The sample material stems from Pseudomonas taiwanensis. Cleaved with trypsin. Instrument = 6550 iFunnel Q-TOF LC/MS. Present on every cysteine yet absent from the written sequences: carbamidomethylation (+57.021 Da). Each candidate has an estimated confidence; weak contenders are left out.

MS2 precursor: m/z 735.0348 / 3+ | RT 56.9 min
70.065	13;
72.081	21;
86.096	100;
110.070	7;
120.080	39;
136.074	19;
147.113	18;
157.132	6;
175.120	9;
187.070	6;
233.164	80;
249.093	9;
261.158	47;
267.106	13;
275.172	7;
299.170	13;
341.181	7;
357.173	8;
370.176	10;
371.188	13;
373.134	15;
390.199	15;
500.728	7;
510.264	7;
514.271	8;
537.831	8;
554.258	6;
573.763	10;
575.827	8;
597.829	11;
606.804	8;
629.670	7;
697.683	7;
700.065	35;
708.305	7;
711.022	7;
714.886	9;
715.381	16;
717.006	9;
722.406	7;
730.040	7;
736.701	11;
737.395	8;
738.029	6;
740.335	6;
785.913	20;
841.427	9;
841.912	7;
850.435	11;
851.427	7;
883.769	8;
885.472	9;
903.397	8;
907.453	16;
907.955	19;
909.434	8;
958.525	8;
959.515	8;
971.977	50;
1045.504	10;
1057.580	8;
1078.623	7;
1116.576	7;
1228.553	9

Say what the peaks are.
{"imm(V)": 72.081, "imm(L/I)": 86.096, "imm(H)": 110.070, "imm(F)": 120.080, "y(1)": 147.113, "a(2)": 233.164, "b(2)": 261.158, "y(3)": 275.172, "internal-ELN": 357.173, "internal-ENE": 373.134, "b(3)": 390.199, "b(10)^2": 573.763, "y(11)^2": 597.829, "y(13)^2": 714.886, "y(15)^2": 785.913, "y(16)-H2O^2": 841.427, "y(16)-NH3^2": 841.912, "y(16)^2": 850.435, "b(16)^2": 907.453, "b(16)^2+i": 907.955, "y(9)": 958.525, "y(18)^2": 971.977, "y(19)^2": 1045.504, "y(10)": 1057.580, "b(11)-NH3": 1228.553}

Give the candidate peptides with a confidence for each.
{"LFENEAAFSHVIELNVDGAK": "almost certain, 99%"}
Probably mixed in: EHTSVWYADGATYADYLLK, 3+, precursor 735.02. Ions: b(2) 267.106, b(5) 554.258, y(6) 722.406, b(6) 740.335, y(7) 885.472, b(7) 903.397